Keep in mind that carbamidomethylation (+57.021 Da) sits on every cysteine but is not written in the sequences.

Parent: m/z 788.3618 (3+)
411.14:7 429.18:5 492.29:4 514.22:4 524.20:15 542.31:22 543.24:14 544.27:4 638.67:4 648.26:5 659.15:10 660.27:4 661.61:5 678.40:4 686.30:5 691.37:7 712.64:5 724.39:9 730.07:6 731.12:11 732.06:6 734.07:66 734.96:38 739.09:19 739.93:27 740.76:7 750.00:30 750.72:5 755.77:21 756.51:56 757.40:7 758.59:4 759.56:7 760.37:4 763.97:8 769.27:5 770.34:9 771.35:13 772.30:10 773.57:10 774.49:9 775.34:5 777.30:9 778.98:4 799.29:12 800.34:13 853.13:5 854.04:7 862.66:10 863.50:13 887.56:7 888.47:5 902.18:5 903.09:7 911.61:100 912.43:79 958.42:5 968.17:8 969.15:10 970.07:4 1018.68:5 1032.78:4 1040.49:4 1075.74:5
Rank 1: LSVEIPCPPPVSEADLS(ph)TDEK
Estimated probability: 85%
Alternative assignments: LSVEIPCPPPVSEADLST(ph)DEK, 15%
Theoretical neutral mass: 2362.0651 Da
Matched intensity: 37%
Cleavages seen: 7 of 20
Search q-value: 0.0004
Organism: Mus musculus
Measured neutral mass: 2362.064 Da
Peaks accounted for, assuming the first:
m/z 411.14: b(4)-H2O
m/z 429.18: b(4)
m/z 492.29: y(4)
m/z 524.20: b(5)-H2O
m/z 542.31: b(5)
m/z 659.15: y(5)
m/z 660.27: y(5) isotope
m/z 734.07: y(14)-H3PO4++ or y(13)++
m/z 739.09: b(14)++
m/z 755.77: parent-H3PO4+++
m/z 771.35: a(7)
m/z 799.29: b(7)
m/z 862.66: y(15)++ or y(16)-H3PO4++
m/z 911.61: y(16)++
m/z 958.42: y(8)

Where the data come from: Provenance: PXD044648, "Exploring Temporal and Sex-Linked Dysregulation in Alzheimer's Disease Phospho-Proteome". The analysed material came from Mus musculus. Sample details: material: hippocampus; time: 9 months of age; extract: TiO2-enriched phosphopeptides. Cleavage enzyme: trypsin. Tandem mass spectra were obtained on LTQ Orbitrap Elite by means of CID fragmentation. Fragments were measured at unit resolution, so match them within 0.5 m/z.